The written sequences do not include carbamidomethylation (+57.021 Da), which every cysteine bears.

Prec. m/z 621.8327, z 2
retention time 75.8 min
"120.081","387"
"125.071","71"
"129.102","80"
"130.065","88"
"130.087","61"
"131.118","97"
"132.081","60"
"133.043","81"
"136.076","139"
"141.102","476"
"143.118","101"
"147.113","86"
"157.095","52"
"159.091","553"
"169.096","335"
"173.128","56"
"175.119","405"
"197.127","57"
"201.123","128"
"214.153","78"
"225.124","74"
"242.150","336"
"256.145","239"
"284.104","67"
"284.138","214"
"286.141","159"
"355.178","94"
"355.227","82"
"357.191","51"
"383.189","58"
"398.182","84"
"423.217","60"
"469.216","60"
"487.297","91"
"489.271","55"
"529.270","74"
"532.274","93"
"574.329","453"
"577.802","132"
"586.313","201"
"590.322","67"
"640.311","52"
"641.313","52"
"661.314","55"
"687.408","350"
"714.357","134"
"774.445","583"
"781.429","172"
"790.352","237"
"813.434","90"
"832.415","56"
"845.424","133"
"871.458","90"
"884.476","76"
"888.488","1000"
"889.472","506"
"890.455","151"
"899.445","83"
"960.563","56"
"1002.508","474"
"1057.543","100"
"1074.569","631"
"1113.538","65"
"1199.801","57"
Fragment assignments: 175.119 is y1+ +R | 487.297 is y4+ +LAQ | 574.329 is y5+ +S | 687.408 is y6+ +L | 774.445 is y7+ +S | 888.488 is y8+ +N | 1074.569 is y9+ +W | 586.313 is y10++ +P | 169.096 is b2+ +AP | 355.178 is b3+ +W | 469.216 is b4+ +N | 357.191 is y3-NH3+ | 871.458 is y8-NH3+ | 1057.543 is y9-NH3+ | 529.270 is y9-NH3++ | 577.802 is y10-NH3++ | 141.102 is a2+ | 173.128 is int SL-CO | 201.123 is int SL | 256.145 is int PW-CO | 284.138 is int PW | 398.182 is int PWN | 159.091 is immonium W
Peptide matches:
#1 APWNSLSLAQR - 99%
Elemental formula: C55H87N17O16
Theoretical neutral mass: 1241.6517 Da
Precursor mass error: -0.7 ppm
Backbone bonds with an ion: 8 of 10
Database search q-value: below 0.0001
Source protein: Metalloproteinase inhibitor 1 (TIMP1, P01033)
Protein positions: 126-136
Organism: Homo sapiens
Cleavage: one end was not made by the enzyme
Order not shown by the fragments: L8-Q10

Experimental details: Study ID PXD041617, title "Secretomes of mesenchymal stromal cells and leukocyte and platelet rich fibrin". Species: Homo sapiens. Cleavage enzyme: trypsin. Spectra from LTQ Orbitrap Elite, fragmentation method HCD.